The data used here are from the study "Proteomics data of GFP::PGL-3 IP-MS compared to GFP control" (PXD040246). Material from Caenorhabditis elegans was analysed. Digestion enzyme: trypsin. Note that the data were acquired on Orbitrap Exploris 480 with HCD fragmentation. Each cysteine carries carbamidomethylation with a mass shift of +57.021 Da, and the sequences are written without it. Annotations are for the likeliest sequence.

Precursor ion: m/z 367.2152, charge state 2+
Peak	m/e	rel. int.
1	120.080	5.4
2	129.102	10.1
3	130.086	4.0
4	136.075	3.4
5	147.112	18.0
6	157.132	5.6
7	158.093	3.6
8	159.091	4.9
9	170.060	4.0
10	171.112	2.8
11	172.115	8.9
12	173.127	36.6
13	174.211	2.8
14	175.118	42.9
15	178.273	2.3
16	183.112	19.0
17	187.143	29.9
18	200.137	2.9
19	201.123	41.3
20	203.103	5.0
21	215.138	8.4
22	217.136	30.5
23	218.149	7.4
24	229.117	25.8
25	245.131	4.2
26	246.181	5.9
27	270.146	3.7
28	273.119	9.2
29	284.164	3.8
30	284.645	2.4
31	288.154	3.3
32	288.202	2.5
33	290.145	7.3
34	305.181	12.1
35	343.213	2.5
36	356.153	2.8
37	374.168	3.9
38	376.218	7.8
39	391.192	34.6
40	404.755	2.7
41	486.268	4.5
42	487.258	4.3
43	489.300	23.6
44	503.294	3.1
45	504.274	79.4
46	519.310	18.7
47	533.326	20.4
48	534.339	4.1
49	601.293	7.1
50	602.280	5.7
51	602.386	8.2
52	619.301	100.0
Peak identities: 147.112 [y1 +K], 218.149 [y2 +A], 305.181 [y3 +S], 376.218 [y4 +A], 489.300 [y5 +I], 602.386 [y6 +L], 245.131 [b2 +ML], 129.102 [y1-H2O], 130.086 [y1-NH3], 200.137 [y2-H2O], 201.123 [y2-NH3], 288.154 [y3-NH3], 217.136 [a2]
Call: MLIASAK
Confidence: fairly high, 90%
Other candidates: none close
PTMs: none; Elemental formula: C32H60N8O9S; Monoisotopic mass: 732.4204 Da; Precursor mass error: -6.2 ppm; Source protein: Human/fission yeast MIS (MInichromosome Stability) homolog (mis-12, Q9N3R7); Position in protein: 99-105; Organism: Caenorhabditis elegans; Observed mass: 732.416 Da; Residues whose order the peaks leave open: none